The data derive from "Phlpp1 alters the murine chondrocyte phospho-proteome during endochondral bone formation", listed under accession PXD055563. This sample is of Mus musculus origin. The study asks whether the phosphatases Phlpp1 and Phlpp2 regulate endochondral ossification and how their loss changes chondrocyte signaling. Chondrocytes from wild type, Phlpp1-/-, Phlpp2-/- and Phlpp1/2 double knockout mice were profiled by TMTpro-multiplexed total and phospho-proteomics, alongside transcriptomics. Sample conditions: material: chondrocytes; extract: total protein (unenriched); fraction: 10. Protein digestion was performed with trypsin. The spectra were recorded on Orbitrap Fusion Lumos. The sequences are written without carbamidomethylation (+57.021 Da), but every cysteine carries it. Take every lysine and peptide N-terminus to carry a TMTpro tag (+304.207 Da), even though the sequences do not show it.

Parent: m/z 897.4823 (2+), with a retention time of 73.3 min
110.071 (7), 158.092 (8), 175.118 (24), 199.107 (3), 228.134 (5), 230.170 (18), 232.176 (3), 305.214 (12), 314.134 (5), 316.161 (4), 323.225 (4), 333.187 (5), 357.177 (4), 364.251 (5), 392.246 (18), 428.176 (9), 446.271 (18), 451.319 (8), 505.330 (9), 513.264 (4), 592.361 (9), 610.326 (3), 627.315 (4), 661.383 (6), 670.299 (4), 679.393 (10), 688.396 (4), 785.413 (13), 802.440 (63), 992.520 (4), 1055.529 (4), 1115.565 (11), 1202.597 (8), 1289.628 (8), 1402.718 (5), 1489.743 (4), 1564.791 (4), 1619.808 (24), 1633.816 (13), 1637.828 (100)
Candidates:
1. SLSSPTDNLELSAR [0.99]
Modifications: only the fixed ones
Chemical formula: C69[13C]7H129N19[15N]2O28
Theoretical neutral mass: 1792.9491 Da
Explained intensity: 58%
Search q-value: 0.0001
Source protein: ARF GTPase-activating protein GIT1 (Git1, Q68FF6)
Residues: 368-381
Peaks accounted for:
158.092,y1-NH3
175.118,y1
199.107,PT internal
228.134,NL internal
305.214,tag ion
314.134,PTD internal
316.161,y3-NH3
333.187,y3
357.177,NLE internal
364.251,a1
392.246,b1
428.176,PTDN internal
446.271,y4
505.330,b2
592.361,b3
661.383,b4-H2O
670.299,PTDNLE internal
679.393,b4
688.396,y6
785.413,y7-NH3
802.440,y7
992.520,b7
1115.565,y10
1202.597,y11
1289.628,y12
1402.718,y13